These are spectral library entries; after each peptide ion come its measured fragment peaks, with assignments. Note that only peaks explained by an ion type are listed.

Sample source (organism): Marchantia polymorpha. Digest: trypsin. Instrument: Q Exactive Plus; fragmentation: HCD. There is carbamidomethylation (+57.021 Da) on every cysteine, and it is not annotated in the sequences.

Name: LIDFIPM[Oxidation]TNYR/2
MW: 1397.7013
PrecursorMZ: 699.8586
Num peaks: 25
120.081 14 immonium F
136.075 10 immonium Y
175.119 8 y(1)
199.180 50 a(2)
201.123 4 internal ID-CO
227.175 26 b(2)
229.117 4 internal ID
233.164 4 internal FI-CO
235.106 6 internal DF-CO
261.160 5 internal FI
263.102 12 internal DF
342.202 43 b(3)
376.186 30 internal IDF
399.182 11 y(6)^2
461.275 23 a(4)
489.270 24 b(4)
553.276 4 y(4)
733.361 64 y(6)-CH4SO
797.359 100 y(6)
846.450 8 y(7)-CH4SO
910.441 12 y(7)
993.515 8 y(8)-CH4SO
1057.513 10 y(8)
1108.540 26 y(9)-CH4SO
1172.537 24 y(9)
Estimated confidence: 0.99

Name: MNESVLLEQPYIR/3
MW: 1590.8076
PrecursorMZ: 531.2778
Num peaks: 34
101.071 14 immonium Q
102.055 19 immonium E
104.053 9 immonium M
136.076 7 immonium Y
175.119 19 y(1)
199.180 6 internal LL-CO
215.138 9 internal LE-CO
225.123 4 internal LE-H2O
227.175 4 internal LL
233.128 5 internal PY-CO
240.097 11 internal EQ-H2O
243.134 10 internal LE
244.093 8 internal NE
246.091 8 b(2)
258.107 5 internal EQ
261.124 7 internal PY
274.663 17 y(4)^2
288.204 7 y(2)
313.115 5 internal NES-H2O
331.124 4 internal NES
375.133 6 b(3)
444.154 7 b(4)-H2O
451.266 10 y(3)
548.319 100 y(4)
561.232 8 b(5)
656.303 7 b(6)-H2O
657.298 7 b(6)-NH3
659.353 11 y(5)-NH3
674.317 10 b(6)
676.378 24 y(5)
770.378 7 b(7)-NH3
787.403 8 b(7)
805.420 25 y(6)
918.505 6 y(7)
Estimated confidence: 0.99

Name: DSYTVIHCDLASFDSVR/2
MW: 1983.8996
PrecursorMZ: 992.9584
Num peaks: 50
110.070 12 immonium H
120.079 3 immonium F
136.075 19 immonium Y
175.118 17 y(1)
201.123 4 internal TV
247.106 4 internal YT-H2O
251.149 8 internal IH
265.118 3 internal YT
274.185 3 y(2)
298.094 4 internal HC
348.117 11 b(3)-H2O
361.218 39 y(3)
366.129 10 b(3)
411.180 3 internal IHC
413.123 3 internal HCD
449.165 56 b(4)-H2O
467.176 32 b(4)
476.245 6 y(4)
526.208 3 internal IHCD
538.251 5 a(5)
548.233 62 b(5)-H2O
566.244 19 b(5)
623.314 6 y(5)
653.794 58 y(11)^2
661.318 7 b(6)-H2O
679.329 8 b(6)
710.338 42 y(6)
759.868 12 y(13)^2
781.381 16 y(7)
788.392 5 a(7)
810.393 16 y(14)^2
816.386 16 b(7)
891.928 7 y(15)^2
894.464 23 y(8)
935.439 16 y(16)^2
976.417 6 b(8)
983.951 16 prec-H2O^2
984.449 22 prec-NH3^2
1009.492 20 y(9)
1091.446 6 b(9)
1152.502 3 y(10)-NH3
1169.522 66 y(10)
1204.524 6 b(10)
1275.561 7 b(11)
1289.557 3 y(11)-NH3
1306.581 100 y(11)
1419.665 49 y(12)
1518.737 9 y(13)
1619.782 4 y(14)
1624.685 7 b(14)
Estimated confidence: 0.99

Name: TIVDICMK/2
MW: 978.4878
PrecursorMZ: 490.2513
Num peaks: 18
129.102 2 y(1)-H2O
130.086 1 y(1)-NH3
133.043 2 immonium C(cam)
147.112 3 y(1)
187.144 100 a(2)
197.128 1 b(2)-H2O
215.103 1 internal VD
215.138 19 b(2)
274.121 2 internal IC
278.152 6 y(2)
328.185 3 internal IVD
389.147 3 internal DIC
438.183 12 y(3)
488.216 4 internal VDIC
551.266 15 y(4)
666.292 14 y(5)
765.361 47 y(6)
878.448 1 y(7)
Estimated confidence: 0.99